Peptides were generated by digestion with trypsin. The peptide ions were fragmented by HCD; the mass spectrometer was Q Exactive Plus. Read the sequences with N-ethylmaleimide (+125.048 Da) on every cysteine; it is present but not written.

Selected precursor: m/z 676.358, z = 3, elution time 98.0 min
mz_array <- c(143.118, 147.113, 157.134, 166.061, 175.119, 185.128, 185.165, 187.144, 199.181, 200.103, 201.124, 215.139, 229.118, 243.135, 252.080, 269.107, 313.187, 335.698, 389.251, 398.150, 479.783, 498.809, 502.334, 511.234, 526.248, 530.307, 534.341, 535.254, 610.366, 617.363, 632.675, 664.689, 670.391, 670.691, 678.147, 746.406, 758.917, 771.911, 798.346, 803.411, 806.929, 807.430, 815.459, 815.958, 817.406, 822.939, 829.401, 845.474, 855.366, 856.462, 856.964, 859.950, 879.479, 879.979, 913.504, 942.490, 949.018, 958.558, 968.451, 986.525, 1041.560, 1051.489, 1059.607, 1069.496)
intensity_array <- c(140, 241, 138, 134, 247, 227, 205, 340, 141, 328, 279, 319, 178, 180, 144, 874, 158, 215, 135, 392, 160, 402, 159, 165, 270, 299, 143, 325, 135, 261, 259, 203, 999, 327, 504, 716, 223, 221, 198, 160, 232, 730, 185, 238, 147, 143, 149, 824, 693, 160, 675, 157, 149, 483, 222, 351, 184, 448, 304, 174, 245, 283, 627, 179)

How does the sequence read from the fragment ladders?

The neutral mass calculated from the precursor m/z 676.358 and charge 3+ is 2026.052 Da.

y series, reading in from the C-terminus, initial value water plus a proton (19.018):
y1 147.113: +128.095 = K
y3 389.251: +242.138 = a gap that fits E + L/I, or K + N (order open)
y4 502.334: +113.083 = L/I
y5 617.363: +115.029 = D
y6 746.406: +129.043 = E
y7 845.474: +99.068 = V
y8 958.558: +113.084 = L/I
y9 1059.607: +101.049 = T
Gap from the last y ion to MH+: 967.45 = an unresolved gap

The b series goes from the N-terminus, and its starting value is a proton (1.007):
b2 269.107: +268.100 = a gap that fits H + M (order open)
b3 398.150: +129.043 = E
b4 511.234: +113.084 = L/I
b 798.346: +287.112 = a gap that fits T + W (order open)
b 855.366: +57.020 = G
b 968.451: +113.085 = L/I
b 1069.496: +101.045 = T

Sequence with mass gaps: [268.100 Da]EL[287.112 Da]GLTLVEDL[242.138 Da]K. Mass does not tell L from I, so L stands for either.

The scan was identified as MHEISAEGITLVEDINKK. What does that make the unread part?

268.100 = MH (calculated 268.099)
287.112 = SAE (calculated 287.112)
242.138 = NK (calculated 242.138)
Total: 2026.040 Da calculated, 2026.052 Da from the precursor.

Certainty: 0.99
Peaks accounted for: 147.113 is y1, 187.144 is internal IT-CO, 201.124 is internal IS, 215.139 is internal IT, 229.118 is internal VE, 243.135 is internal EI, 269.107 is b2, 389.251 is y3, 398.150 is b3, 479.783 is y8++, 502.334 is y4, 511.234 is b4, 526.248 is b10-H2O++, 530.307 is y9++, 535.254 is b10++, 617.363 is y5, 632.675 is y17+++, 746.406 is y6, 758.917 is y14++, 798.346 is b7, 815.459 is y15++, 815.958 is y15++ isotope, 845.474 is y7, 855.366 is b8, 879.979 is y16++, 958.558 is y8, 968.451 is b9, 1051.489 is b10-H2O, 1059.607 is y9, 1069.496 is b10